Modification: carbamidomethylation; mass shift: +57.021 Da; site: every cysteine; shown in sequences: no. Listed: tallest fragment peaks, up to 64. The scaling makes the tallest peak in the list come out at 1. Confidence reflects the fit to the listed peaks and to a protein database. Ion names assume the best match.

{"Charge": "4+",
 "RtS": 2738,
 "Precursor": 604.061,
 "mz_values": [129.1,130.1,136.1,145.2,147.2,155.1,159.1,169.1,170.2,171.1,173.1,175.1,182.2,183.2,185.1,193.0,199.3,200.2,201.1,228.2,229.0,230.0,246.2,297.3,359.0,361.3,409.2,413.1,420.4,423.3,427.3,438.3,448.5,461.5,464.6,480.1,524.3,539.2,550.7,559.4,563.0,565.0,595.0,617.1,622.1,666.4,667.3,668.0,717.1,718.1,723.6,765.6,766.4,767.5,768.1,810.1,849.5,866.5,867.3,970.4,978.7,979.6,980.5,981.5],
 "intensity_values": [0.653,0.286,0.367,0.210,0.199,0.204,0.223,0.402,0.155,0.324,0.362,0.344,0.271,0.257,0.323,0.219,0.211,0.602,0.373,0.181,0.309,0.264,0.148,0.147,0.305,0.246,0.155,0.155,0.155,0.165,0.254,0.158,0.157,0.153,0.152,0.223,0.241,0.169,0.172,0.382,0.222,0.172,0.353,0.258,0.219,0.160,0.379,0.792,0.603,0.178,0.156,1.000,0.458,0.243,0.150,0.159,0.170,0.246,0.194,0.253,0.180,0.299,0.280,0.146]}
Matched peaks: y1+ at 175.1; y10++ at 559.4; y11++ at 617.1; y12++ at 667.3; y13++ at 717.1; y14++ at 765.6; y18++ at 978.7; b2+ at 229.0; b8-H2O+ at 866.5
Top candidate: VETKPDLTPVTDADRGAEETLR
Probability: 0.90
Modified residues: none
Molecular formula: C101H169N29O39
Monoisotopic mass: 2412.2132 Da
Share of listed intensity explained: 21%
Bonds covered: 8 of 21
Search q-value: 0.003
Source protein: Histidinol-phosphatase (MSMEG_2083, A0QU56)
Stretches of unproven order: V1-E2, T3-K4, P5-T8, A13-L21

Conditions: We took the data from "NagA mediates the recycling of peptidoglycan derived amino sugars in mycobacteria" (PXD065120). The specimen is from Mycolicibacterium smegmatis. Conditions of this sample: material: whole cells; medium: Middlebrook 7H9; time: mid-exponential phase (OD600 0.8); genotype: nagA deletion mutant. Digestion protease: trypsin. Source instrument: Orbitrap Fusion. Low-resolution MS/MS; allow 0.5 m/z on fragment masses.